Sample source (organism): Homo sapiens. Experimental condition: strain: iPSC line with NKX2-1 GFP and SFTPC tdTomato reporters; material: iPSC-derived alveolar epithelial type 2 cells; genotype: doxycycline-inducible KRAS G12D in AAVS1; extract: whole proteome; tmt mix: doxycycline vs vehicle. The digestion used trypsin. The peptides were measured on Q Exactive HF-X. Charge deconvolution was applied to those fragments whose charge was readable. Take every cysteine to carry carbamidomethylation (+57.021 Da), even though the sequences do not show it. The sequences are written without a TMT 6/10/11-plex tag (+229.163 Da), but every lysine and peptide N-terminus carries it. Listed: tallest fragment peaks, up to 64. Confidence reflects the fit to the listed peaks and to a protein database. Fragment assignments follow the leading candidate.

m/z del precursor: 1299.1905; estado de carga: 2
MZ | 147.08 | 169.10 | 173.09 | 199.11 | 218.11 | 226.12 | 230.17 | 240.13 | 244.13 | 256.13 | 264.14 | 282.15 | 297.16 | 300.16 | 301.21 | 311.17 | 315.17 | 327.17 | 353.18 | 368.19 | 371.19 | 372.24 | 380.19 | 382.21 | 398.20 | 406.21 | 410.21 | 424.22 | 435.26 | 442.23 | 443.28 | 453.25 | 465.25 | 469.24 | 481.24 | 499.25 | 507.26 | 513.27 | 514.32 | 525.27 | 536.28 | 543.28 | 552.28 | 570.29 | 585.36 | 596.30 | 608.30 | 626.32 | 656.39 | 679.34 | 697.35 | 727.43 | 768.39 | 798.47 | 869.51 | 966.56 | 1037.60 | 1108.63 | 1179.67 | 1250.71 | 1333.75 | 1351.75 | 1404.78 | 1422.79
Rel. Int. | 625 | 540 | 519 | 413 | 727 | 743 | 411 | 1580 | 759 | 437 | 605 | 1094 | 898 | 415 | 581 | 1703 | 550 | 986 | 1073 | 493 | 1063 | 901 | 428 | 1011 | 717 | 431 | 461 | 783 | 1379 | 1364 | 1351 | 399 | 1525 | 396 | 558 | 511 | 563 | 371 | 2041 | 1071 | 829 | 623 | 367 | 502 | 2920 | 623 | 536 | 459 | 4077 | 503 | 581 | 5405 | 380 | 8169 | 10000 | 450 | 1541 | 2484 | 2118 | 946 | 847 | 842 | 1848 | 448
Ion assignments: 147.08: y1 | 218.11: y2 | 301.21: b1 | 372.24: b2 | 443.28: b3 | 514.32: b4 | 585.36: b5 | 656.39: b6 | 727.43: b7 | 798.47: b8 | 869.51: b9 | 966.56: b10 | 1037.60: b11 | 1108.63: b12 | 1179.67: b13 | 1250.71: b14 | 1351.75: b15 | 1422.79: b16 | 1333.75: b15-H2O | 1404.78: b16-H2O | 169.10: int(AP) | 173.09: int(AT) | 199.11: int(PT) | 226.12: int(AAT-H2O) | 240.13: int(AAP) | 244.13: int(AAT) | 282.15: int(PTT-H2O) | 300.16: int(PTT) | 311.17: int(AAAP) | 315.17: int(AAAT) | 371.19: int(TAPT) | 382.21: int(PAAAA) | 442.23: int(PTTAA) | 543.28: int(PTTAAT) | 230.17: whole tag
Top hit: AAAAAAAAAPAAAATAPTTAATTAATAAQ
Posterior probability: 0.99
PTMs: only the fixed ones | Calculated monoisotopic mass: 2596.3659 Da | Precursor mass error: +0.2 ppm | Cleavages seen: 18 of 28 | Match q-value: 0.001 | Protein: Signal recognition particle 14 kDa protein (SRP14, P37108) | Taxon: Homo sapiens | Observed mass: 2596.366 Da